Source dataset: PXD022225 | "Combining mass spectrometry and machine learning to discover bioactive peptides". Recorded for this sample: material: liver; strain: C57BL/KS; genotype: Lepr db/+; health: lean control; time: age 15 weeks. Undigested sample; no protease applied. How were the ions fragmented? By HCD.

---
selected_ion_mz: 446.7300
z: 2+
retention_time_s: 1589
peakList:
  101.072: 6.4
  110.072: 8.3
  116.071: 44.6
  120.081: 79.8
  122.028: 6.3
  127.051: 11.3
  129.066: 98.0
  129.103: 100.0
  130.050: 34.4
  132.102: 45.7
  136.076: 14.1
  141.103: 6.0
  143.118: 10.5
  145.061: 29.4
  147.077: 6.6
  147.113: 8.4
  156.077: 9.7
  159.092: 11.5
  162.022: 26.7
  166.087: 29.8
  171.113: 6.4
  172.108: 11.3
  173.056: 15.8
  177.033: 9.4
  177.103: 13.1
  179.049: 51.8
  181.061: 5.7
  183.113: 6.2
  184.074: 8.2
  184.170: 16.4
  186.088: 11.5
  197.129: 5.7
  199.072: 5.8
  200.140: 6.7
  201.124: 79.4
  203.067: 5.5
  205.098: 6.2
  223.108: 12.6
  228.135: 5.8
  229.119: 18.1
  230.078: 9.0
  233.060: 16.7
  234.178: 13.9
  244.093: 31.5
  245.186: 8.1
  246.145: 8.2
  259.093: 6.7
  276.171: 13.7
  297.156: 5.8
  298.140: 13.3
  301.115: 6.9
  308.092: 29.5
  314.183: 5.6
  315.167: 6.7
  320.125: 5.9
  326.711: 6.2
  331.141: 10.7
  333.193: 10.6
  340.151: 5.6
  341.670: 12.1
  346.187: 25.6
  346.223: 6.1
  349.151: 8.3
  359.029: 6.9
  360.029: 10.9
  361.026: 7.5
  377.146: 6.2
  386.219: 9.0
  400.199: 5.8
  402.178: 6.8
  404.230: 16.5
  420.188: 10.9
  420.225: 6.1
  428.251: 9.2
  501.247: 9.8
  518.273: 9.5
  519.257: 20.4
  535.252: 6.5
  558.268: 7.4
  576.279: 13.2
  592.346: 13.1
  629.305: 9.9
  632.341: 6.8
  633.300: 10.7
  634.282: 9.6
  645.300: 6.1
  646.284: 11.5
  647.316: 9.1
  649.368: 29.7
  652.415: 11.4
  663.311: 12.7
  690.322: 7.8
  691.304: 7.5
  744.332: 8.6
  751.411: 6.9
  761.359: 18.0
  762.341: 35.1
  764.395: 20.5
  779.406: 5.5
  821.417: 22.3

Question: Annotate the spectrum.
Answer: 129.066 = b2, 120.081 = immonium F, 132.102 = y1, 244.093 = b3, 649.368 = y6, 821.417 = y8, 764.395 = y7, 229.119 = y2-NH3, 761.359 = b8, 404.230 = int GFKA, 576.279 = b6, 592.346 = y5, 333.193 = int GFK, 629.305 = b7-H2O, 428.251 = y4-NH3, 647.316 = b7, 230.078 = int GDG, 744.332 = b8-NH3, 246.145 = y2, 558.268 = b6-H2O, 301.115 = b4, 632.341 = y6-NH3, 101.072 = a2, 377.146 = int GDGF, 320.125 = int DGF, 228.135 = y2-H2O, 314.183 = int KAN

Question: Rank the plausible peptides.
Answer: AGDGFKANL (confident)

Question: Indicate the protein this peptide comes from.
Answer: Sterol carrier protein 2 (Scp2, P32020), residues 427 to 435.